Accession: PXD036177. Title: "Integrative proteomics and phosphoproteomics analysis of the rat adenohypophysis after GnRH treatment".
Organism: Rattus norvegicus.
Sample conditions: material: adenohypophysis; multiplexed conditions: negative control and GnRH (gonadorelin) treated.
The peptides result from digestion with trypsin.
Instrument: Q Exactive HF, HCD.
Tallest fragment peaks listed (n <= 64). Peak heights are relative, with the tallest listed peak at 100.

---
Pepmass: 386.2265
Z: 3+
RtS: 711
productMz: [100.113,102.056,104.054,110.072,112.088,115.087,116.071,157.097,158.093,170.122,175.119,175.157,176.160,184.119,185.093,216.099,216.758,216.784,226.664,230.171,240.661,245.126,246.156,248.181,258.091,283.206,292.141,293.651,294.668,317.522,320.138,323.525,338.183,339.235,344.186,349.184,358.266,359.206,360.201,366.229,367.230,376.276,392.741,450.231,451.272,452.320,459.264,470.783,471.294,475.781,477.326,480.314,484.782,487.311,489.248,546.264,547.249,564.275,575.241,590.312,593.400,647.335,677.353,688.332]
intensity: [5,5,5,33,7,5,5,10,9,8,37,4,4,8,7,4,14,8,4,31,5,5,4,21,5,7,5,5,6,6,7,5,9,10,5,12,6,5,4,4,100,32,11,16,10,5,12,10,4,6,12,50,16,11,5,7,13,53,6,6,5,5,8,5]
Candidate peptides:
1. [TMT6plex]-HIINTSSR, 0.99
Share of listed intensity explained: 55%
Protein's organism: Rattus norvegicus
Precursor neutral mass: 1155.658 Da
Stretches of unproven order: none
Fragment annotation: 175.119 -> y1, 349.184 -> y3, 450.231 -> y4, 564.275 -> y5, 677.353 -> y6, 367.230 -> b1, 184.119 -> b1²⁺, 480.314 -> b2, 240.661 -> b2²⁺, 593.400 -> b3, 158.093 -> y1-NH3, 245.126 -> y2-NH3, 546.264 -> y5-H2O, 547.249 -> y5-NH3, 339.235 -> a1, 452.320 -> a2, 216.099 -> internal NT, 110.072 -> imm. H, 112.088 -> imm. R-NH3, 230.171 -> intact tag